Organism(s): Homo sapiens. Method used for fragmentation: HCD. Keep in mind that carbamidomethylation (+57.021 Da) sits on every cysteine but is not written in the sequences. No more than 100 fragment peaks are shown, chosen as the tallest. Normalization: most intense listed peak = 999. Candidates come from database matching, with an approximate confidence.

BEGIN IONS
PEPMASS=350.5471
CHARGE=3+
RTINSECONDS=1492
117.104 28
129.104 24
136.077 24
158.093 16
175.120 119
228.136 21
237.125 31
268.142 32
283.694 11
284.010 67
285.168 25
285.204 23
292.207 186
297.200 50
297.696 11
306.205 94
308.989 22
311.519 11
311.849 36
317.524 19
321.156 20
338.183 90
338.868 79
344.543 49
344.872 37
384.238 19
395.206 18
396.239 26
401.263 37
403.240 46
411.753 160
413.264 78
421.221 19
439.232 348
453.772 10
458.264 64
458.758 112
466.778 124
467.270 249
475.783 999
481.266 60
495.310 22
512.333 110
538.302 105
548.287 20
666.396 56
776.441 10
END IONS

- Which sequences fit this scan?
  VQRKVTYR (99%)

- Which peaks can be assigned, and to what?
  475.78 y7 2+, 439.23 y3, 467.27 y7-NH3 2+, 411.75 y6 2+, 466.78 y7-H2O 2+, 175.12 y1, 512.33 b4, 538.30 y4, 306.21 b5 2+, 338.18 y2, 413.26 internal QRK, 666.40 y5, 297.20 b5-H2O 2+, 344.54 p-H2O 3+, 403.24 y6-NH3 2+, 344.87 p-NH3 3+, 285.17 internal QR, 136.08 imm(Y), 285.20 internal RK, 495.31 b4-NH3, 228.14 b2, 321.16 y2-NH3, 317.52 y7 3+, 421.22 y3-H2O, 384.24 b3, 158.09 y1-NH3